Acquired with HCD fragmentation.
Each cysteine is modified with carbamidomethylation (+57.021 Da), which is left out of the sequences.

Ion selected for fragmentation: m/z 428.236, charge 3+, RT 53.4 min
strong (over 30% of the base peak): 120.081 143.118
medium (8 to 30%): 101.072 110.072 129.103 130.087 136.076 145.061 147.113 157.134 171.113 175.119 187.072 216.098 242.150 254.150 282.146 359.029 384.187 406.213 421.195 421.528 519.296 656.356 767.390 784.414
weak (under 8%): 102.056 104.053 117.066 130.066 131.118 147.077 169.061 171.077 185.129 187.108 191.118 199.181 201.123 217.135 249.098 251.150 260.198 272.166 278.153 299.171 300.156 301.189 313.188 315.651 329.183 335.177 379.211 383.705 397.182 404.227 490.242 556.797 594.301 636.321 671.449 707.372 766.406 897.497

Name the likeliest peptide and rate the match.
GISGAIQHLAGMK
Certainty: secure
Next best: -

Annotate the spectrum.
101.072 immonium Q | 104.053 immonium M | 110.072 immonium H | 129.103 y1-H2O | 130.087 y1-NH3 | 143.118 a2 | 147.113 y1 | 171.113 b2 | 216.098 internal SGA | 242.150 internal GAI | 278.153 y2 | 313.188 internal AIQ | 329.183 internal ISGA | 335.177 y3 | 379.211 internal IQH | 406.213 y4 | 519.296 y5 | 556.797 y11++ | 656.356 y6 | 767.390 y7-NH3 | 784.414 y7 | 897.497 y8

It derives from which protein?
Electron transfer flavoprotein subunit alpha, mitochondrial (ETFA, P13804), residues 279 to 291.

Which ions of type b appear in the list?
b2.